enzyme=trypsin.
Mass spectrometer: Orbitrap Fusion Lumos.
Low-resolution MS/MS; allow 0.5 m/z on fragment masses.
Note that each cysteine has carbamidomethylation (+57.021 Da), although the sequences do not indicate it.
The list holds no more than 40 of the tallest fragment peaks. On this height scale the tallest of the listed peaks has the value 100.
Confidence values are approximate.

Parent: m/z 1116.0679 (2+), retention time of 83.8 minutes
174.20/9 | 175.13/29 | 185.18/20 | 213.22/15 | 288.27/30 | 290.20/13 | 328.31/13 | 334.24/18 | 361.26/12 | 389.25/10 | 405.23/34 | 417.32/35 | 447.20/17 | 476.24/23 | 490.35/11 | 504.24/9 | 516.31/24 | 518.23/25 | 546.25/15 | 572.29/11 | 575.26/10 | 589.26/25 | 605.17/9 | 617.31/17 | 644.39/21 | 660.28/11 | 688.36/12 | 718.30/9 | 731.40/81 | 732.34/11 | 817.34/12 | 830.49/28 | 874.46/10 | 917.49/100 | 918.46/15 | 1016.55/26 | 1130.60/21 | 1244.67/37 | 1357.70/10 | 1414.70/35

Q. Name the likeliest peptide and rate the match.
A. VLDW(+31.99)AAEGLNNVSVSQVELR
Certainty: 0.90

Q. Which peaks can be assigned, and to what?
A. {"175.13": "y(1)+", "288.27": "y(2)+", "417.32": "y(3)+", "516.31": "y(4)+", "644.39": "y(5)+", "731.40": "y(6)+", "830.49": "y(7)+", "917.49": "y(8)+", "1016.55": "y(9)+", "1130.60": "y(10)+", "1244.67": "y(11)+", "1357.70": "y(12)+", "1414.70": "y(13)+", "213.22": "b(2)+", "328.31": "b(3)+", "546.25": "b(4)+", "617.31": "b(5)+", "688.36": "b(6)+", "817.34": "b(7)+", "874.46": "b(8)+", "185.18": "a(2)+", "518.23": "a(4)+", "589.26": "a(5)+", "660.28": "a(6)+", "732.34": "y(6)+ iso1", "918.46": "y(8)+ iso1"}

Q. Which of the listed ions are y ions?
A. y1, y2, y3, y4, y5, y6, y7, y8, y9, y10, y11, y12 and y13.